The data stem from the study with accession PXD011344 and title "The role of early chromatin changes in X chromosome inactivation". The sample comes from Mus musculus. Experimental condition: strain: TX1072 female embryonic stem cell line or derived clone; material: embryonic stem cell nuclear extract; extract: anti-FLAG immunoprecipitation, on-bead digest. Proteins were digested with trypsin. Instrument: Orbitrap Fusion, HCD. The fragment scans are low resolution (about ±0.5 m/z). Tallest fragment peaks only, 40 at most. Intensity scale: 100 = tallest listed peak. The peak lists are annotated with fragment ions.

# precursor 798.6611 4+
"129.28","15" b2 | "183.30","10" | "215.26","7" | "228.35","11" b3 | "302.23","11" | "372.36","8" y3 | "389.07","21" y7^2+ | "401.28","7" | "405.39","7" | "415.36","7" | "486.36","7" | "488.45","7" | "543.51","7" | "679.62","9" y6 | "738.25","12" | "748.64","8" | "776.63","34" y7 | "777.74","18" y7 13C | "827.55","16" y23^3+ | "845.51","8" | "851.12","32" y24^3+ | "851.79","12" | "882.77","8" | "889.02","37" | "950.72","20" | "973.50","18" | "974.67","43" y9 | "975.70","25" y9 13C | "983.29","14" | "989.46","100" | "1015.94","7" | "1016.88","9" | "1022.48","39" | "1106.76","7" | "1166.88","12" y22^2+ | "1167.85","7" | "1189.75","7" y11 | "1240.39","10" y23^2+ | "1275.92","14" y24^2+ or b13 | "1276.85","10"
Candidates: {"GAVDDAIAFGEKTDQEGLNASQPTPPPLPKK": "90%"}
PTMs: none; Chemical formula: C140H223N37O48; Theoretical neutral mass: 3190.6146 Da; Error: +0.2 ppm; Intensity explained: 42%; Bonds covered: 10 of 30; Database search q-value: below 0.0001; Neutral mass: 3190.615 Da